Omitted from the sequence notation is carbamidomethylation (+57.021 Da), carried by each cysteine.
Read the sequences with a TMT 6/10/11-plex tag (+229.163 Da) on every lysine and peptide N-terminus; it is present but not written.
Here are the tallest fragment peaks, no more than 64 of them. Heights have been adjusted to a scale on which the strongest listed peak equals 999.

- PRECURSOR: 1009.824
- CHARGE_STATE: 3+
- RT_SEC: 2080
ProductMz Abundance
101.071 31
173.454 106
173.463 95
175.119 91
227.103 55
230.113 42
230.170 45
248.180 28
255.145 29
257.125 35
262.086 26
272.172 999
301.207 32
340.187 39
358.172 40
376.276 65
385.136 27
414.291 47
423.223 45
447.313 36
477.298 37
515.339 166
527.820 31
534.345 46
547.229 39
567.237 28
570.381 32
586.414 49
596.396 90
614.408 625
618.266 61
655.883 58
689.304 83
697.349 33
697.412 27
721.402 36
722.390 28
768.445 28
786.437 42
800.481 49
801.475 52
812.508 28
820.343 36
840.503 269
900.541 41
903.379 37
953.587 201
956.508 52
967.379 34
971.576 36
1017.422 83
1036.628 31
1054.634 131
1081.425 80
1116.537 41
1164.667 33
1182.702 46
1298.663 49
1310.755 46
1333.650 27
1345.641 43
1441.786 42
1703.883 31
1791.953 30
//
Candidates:
#1 ALTVPELTQQM(ox)FDARNM(ox)MAACDPR (confidence 0.80)
#2 ALTVPELTQQM(ox)FDARNMM(ox)AACDPR (confidence 0.05)
Too few site-determining ions to place the modification firmly.
Organism: Homo sapiens
Measured neutral mass: 3026.450 Da
Ions assigned, assuming the first:
* 175.119 = y1
* 272.172 = y2
* 547.229 = y4
* 618.266 = y5
* 689.304 = y6
* 820.343 = y7
* 967.379 = y8
* 1081.425 = y9
* 301.207 = b1
* 414.291 = b2
* 515.339 = b3
* 614.408 = b4
* 840.503 = b6
* 953.587 = b7
* 1054.634 = b8
* 1182.702 = b9
* 1310.755 = b10
* 255.145 = y2-NH3
* 903.379 = y8-CH4SO
* 1017.422 = y9-CH4SO
* 596.396 = b4-H2O
* 1036.628 = b8-H2O
* 586.414 = a4
* 812.508 = a6
* 227.103 = internal PE
* 230.113 = internal TQ
* 257.125 = internal QQ
* 262.086 = internal NM(ox)
* 340.187 = internal PEL
* 358.172 = internal TQQ
* 697.349 = internal PELTQQ
* 101.071 = imm(Q)
* 230.170 = cleaved tag
Another precursor seems to contribute: LPFVDVATGSLGQGLGTACGMAYTGK, charge 3, m/z 1010.53; its peaks: y1 376.276, y3 534.345, y4 697.412, y5 768.445, b5 801.475, b6 900.541, y7 956.508, b7 971.576, y8 1116.537, y11 1345.641

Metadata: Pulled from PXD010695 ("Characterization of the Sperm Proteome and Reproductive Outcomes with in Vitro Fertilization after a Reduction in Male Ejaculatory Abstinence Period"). The sample under study is from Homo sapiens. Sample conditions: material: sperm from semen; clinical group: normal. For digestion, trypsin was used. Acquired on Orbitrap Fusion with HCD.